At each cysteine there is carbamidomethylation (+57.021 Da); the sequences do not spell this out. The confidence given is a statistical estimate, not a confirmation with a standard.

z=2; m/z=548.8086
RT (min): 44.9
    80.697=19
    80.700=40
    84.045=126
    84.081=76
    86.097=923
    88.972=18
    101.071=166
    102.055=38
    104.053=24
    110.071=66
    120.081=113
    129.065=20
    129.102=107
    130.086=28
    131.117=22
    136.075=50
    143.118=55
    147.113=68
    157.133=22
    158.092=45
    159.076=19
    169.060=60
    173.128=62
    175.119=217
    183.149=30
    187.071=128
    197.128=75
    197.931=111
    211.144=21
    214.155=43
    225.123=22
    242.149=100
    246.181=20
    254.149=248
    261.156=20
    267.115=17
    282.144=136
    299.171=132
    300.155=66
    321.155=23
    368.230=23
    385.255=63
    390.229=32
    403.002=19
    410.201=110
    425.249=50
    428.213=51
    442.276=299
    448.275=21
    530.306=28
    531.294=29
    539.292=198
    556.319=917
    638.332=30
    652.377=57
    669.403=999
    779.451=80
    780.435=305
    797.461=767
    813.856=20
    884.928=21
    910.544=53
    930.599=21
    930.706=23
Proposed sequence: EGIQINGPLR
Conf.: 99%
Competing matches: none in contention
PTMs: none | Formula: C47H81N15O15 | Precursor mass error: -0.9 ppm | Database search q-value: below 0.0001 | Measured neutral mass: 1095.603 Da
Peak annotations: 84.045 imm(E-H2O); 86.097 imm(L/I); 101.071 imm(Q); 102.055 a1; 158.092 y1-NH3; 159.076 a2; 169.060 b2-H2O; 175.119 y1; 183.149 internal PL-CO; 187.071 b2; 211.144 internal PL; 214.155 internal IQ-CO; 242.149 internal IQ; 282.144 b3-H2O; 299.171 internal GIQ; 300.155 b3; 368.230 y3-NH3; 385.255 y3; 410.201 b4-H2O; 425.249 y4-NH3; 428.213 b4; 442.276 y4; 539.292 y5-NH3; 556.319 y5; 652.377 y6-NH3; 669.403 y6; 780.435 y7-NH3; 797.461 y7; 910.544 y8

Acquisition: The sample derives from Schistosoma mansoni. The sample: material: esophageal fragment of adult worm; time: adult, 45 days after mouse infection. Protein digestion was performed with trypsin. Measurements were performed with Q Exactive HF as the instrument.